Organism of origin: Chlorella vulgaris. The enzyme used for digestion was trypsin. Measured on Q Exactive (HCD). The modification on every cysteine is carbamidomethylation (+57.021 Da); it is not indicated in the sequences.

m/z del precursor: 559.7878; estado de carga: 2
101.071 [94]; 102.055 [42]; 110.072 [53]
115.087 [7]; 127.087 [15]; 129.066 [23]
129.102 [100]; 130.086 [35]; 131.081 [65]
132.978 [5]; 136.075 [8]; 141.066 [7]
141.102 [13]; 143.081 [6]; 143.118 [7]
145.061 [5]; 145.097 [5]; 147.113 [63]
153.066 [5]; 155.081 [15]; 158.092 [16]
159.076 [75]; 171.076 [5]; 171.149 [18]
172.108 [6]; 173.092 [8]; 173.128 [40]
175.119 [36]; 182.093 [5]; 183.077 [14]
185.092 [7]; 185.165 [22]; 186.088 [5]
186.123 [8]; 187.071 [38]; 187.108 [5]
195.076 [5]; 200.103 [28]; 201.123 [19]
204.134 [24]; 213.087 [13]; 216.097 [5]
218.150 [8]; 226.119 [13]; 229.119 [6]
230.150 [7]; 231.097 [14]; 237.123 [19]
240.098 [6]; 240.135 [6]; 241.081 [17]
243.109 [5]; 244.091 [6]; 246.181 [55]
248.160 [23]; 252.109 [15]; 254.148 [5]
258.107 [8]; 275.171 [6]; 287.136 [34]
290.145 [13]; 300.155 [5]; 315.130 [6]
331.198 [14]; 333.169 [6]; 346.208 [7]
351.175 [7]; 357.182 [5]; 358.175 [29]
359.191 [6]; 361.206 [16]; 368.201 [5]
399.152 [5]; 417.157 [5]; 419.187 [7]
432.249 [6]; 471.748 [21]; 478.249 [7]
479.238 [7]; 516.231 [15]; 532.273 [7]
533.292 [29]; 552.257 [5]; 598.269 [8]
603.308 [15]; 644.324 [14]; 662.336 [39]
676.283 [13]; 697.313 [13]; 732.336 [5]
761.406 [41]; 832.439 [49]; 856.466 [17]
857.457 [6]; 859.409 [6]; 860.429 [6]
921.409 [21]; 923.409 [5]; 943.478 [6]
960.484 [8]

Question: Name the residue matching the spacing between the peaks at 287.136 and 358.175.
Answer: The match is alanine (A): gap 71.039, residue mass 71.037.

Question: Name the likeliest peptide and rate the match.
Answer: SAQAVETADVK (0.99)

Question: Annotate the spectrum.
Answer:
101.071,Imm-Q
102.055,Imm-E
129.102,y1-H2O+
130.086,y1-NH3+
131.081,a2+
141.066,b2-H2O+
147.113,y1+
159.076,b2+
246.181,y2+
287.136,b3+
300.155,internal AVE
358.175,b4+
361.206,y3+
432.249,y4+
471.748,y9-H2O++
533.292,y5+
644.324,y6-H2O+
662.336,y6+
761.406,y7+
832.439,y8+
943.478,y9-NH3+
960.484,y9+